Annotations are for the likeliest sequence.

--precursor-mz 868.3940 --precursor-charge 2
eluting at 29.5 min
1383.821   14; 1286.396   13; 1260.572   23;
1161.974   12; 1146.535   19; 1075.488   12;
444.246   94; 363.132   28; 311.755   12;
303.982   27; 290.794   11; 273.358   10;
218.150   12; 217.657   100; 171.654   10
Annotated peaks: {"218.15": "y2", "444.25": "y4", "1075.49": "y10", "1146.54": "y11", "1260.57": "y12", "363.13": "b3"}
Sequence: M(ox)SQLNAQDDSSVPEAK
Estimated probability: 0.90
Modified residues: oxidation on M1
Formula: C69H114N20O30S
Matched intensity: 47%
Backbone bonds with an ion: 6 of 15
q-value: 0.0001
Source protein: Amino acid transporter (slc1a5, D7RVS2)
Location: 157-172
Observed mass: 1734.773 Da

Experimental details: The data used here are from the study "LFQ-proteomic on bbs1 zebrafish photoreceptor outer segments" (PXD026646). Species: Danio rerio. Digestion: trypsin. Fragmentation: HCD; instrument: Q Exactive HF.